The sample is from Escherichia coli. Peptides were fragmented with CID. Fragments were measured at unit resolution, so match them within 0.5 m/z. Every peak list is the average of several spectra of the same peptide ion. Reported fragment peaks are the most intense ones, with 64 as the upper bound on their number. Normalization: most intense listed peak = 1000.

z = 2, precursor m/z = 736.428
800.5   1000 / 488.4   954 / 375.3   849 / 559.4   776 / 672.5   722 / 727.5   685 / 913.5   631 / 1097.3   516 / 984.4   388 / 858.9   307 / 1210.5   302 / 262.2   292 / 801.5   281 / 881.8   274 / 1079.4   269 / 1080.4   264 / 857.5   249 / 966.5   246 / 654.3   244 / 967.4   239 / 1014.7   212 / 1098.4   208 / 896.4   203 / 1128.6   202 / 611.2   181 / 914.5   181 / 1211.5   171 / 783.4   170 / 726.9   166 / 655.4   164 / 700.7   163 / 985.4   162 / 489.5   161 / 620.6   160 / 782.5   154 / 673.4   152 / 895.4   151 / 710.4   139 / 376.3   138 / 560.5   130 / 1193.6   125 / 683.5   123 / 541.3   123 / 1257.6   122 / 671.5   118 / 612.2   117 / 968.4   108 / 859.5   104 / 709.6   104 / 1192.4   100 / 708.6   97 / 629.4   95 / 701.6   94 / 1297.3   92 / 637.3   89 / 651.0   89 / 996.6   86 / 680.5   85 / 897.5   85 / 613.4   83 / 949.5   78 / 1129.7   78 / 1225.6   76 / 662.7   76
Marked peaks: 262.2 is y2 +SR; 375.3 is y3 +I; 488.4 is y4 +I; 559.4 is y5 +A; 672.5 is y6 +L; 800.5 is y7 +Q; 1014.7 is y9 +TL; 1128.6 is y10 +N; 629.4 is y11^2+ +E; 541.3 is b5-H2O; 654.3 is b6-H2O; 783.4 is b7-NH3; 966.5 is b9-H2O; 782.5 is y7-H2O or b7-H2O; 913.5 is b8 or y8; 727.5 is precursor-H2O^2+; 376.3 is y3 M+1; 489.5 is y4 M+1; 560.5 is y5 M+1; 673.4 is y6 M+1; 801.5 is y7 M+1; 1129.7 is y10 M+1
Top hit: LTENTLQLAIISR 0.99
Mods: none; Monoisotopic mass: 1470.8406 Da; Intensity explained: 55%; Cleavages seen: 9 of 12; Residues the ladder does not order: L1-T2, T5-L6, S12-R13